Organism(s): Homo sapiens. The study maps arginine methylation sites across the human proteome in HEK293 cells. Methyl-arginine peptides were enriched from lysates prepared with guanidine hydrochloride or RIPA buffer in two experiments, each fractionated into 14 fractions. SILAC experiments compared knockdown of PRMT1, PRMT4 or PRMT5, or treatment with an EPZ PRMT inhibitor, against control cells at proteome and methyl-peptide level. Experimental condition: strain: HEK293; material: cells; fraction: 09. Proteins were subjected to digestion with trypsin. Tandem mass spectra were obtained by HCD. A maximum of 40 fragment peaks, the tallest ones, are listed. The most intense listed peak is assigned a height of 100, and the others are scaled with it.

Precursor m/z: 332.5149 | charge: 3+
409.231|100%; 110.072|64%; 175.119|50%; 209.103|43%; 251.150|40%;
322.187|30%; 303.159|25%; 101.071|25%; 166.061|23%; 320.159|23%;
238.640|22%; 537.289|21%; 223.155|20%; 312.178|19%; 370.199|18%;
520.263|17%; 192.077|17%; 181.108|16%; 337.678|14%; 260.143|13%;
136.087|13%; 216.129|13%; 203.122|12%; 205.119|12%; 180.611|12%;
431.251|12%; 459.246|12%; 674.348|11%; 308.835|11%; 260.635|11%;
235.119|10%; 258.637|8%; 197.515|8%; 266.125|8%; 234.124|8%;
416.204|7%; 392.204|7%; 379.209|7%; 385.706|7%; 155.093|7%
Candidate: AHLHQPHR (confidence 0.99)
Chemical formula: C43H66N18O10; Mass error: +1.9 ppm; Cleavages seen: 7 of 7; Protein's organism: Homo sapiens; Observed mass: 994.523 Da
Explained peaks: 175.119 (y1) | 312.178 (y2) | 409.231 (y3) | 205.119 (y3 2+) | 537.289 (y4) | 674.348 (y5) | 337.678 (y5 2+) | 308.835 (y7 3+) | 209.103 (b2) | 322.187 (b3) | 459.246 (b4) | 392.204 (y3-NH3) | 520.263 (y4-NH3) | 260.635 (y4-NH3 2+) | 385.706 (y6-NH3 2+) | 181.108 (a2) | 431.251 (a4) | 223.155 (internal-HL-CO) | 235.119 (internal-PH) | 251.150 (internal-HL) | 266.125 (internal-HQ) | 379.209 (internal-LHQ) | 101.071 (imm Q) | 110.072 (imm H)